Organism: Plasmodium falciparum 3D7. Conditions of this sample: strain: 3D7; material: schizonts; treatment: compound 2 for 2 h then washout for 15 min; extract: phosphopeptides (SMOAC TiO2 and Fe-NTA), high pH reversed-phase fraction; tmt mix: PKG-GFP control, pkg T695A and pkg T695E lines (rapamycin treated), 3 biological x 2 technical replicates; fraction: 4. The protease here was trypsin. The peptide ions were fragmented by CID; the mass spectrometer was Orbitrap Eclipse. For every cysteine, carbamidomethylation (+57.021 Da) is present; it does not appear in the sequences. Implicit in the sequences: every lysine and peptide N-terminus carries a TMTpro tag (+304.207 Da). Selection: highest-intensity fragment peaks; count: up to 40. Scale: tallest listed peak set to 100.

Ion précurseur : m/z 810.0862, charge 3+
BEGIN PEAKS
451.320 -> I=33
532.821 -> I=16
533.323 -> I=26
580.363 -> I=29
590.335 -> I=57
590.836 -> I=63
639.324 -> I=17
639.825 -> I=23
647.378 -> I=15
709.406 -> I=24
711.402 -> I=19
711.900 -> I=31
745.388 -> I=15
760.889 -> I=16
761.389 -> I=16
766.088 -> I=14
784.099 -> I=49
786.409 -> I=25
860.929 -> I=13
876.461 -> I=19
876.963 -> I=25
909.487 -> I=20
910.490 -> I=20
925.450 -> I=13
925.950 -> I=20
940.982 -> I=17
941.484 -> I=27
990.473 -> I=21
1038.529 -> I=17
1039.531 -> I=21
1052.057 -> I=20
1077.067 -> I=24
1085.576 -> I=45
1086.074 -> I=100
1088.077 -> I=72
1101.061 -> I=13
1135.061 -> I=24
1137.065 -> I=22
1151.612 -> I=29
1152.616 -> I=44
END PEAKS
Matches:
- GSKNS[+79.9663]DIEEAEEK: more likely than not, 70%
- GS[+79.9663]KNSDIEEAEEK: less likely, 30%
Positional isomers that this scan does not fully resolve.
Measured neutral mass: 2427.237 Da
Marked peaks (first sequence):
451.320 y1
580.363 y2
709.406 y3
909.487 y5
1038.529 y6
1151.612 y7
639.324 b6^2
532.821 b5-H3PO4^2
590.335 b6-H3PO4^2
711.402 b8-H3PO4^2
590.836 b6-H3PO4^2 M+1
639.825 b6^2 M+1
711.900 b8-H3PO4^2 M+1
910.490 y5 M+1
1039.531 y6 M+1